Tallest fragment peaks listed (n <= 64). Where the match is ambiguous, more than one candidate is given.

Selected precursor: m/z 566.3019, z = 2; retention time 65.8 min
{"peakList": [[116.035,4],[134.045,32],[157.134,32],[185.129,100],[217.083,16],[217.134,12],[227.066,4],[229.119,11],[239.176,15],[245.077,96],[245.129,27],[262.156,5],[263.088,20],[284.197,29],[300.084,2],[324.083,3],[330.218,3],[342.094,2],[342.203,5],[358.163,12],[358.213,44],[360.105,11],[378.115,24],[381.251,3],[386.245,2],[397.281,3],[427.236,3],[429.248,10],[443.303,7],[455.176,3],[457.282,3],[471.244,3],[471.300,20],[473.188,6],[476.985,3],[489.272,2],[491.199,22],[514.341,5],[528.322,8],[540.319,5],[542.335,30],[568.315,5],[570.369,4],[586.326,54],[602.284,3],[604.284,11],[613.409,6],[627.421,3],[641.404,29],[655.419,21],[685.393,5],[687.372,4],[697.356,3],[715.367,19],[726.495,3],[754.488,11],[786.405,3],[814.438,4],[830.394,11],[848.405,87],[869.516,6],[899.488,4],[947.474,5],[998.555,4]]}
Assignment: ALVPFLLDED (confident, 99%)
Modified residues: none
Calculated monoisotopic mass: 1130.5859 Da
Precursor mass error: +2.9 ppm
Backbone bonds with an ion: 8 of 9
From protein: Signal-transducing adaptor protein 2 (STAP2, Q9UGK3)
Residues: 240-249
Taxon: Homo sapiens
Neutral mass: 1130.589 Da
Residues whose order the peaks leave open: A1-L2
Annotation:
  116.035 y1-H2O
  134.045 y1
  157.134 a2
  185.129 b2
  217.134 internal PF-CO
  229.119 internal LD
  245.077 y2-H2O
  245.129 internal PF
  263.088 y2
  284.197 b3
  342.203 internal LLD
  358.163 internal LDE
  358.213 internal PFL
  360.105 y3-H2O
  378.115 y3
  381.251 b4
  457.282 internal LVPF
  471.244 internal LLDE
  471.300 internal PFLL
  473.188 y4-H2O
  489.272 internal FLLD
  491.199 y4
  528.322 b5
  586.326 internal PFLLD
  604.284 y5
  613.409 a6
  641.404 b6
  715.367 internal PFLLDE
  726.495 a7
  754.488 b7
  830.394 y7-H2O
  848.405 y7
  869.516 b8
  947.474 y8
  998.555 b9

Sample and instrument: Derived from Homo sapiens. The method of fragmentation was HCD.